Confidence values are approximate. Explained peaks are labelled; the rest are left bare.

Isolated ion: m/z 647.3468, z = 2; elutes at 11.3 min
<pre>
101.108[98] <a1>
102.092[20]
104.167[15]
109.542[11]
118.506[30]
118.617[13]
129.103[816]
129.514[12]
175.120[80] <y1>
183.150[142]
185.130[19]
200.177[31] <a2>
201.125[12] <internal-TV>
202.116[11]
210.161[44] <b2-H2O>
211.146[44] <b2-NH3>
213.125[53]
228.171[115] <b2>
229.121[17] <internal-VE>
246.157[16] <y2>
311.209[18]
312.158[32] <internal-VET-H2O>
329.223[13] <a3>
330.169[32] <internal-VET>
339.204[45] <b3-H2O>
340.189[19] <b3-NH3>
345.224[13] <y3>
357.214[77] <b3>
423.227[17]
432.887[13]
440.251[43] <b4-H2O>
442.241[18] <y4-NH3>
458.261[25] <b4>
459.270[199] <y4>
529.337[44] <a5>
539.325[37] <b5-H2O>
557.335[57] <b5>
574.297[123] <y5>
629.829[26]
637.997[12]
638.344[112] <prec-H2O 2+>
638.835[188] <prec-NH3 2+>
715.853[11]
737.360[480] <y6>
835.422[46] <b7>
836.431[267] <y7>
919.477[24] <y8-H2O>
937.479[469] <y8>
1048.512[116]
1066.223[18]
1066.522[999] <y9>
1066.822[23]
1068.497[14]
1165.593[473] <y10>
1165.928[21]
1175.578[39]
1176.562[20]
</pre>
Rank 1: KVETVYDNVAR
Estimated confidence: 0.99
Next best: none close
Mods: none; Elemental formula: C56H92N16O19; Mass error: +5.1 ppm; Explained intensity: 74%; Bond coverage: 10 of 10; Neutral mass: 1292.679 Da

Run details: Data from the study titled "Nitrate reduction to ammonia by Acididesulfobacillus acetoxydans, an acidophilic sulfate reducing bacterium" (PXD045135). Organism: Acididesulfobacillus acetoxydans. Cells sonicated, proteins reduced, alkylated, captured by protein aggregation capture, trypsin digested, C8 cleanup; nanoLC EASY-nLC1000 C18 50 min gradient, Orbitrap Exploris 480 DDA, MaxQuant LFQ. Experimental condition: strain: DSM 29876; material: cells; medium: anoxic basal medium with glycerol and yeast extract; time: mid-exponential phase; treatment: nitrate as electron acceptor (20 mM nitrate). Proteins were proteolysed with trypsin. MS instrument: Orbitrap Exploris 480 | fragmentation: HCD.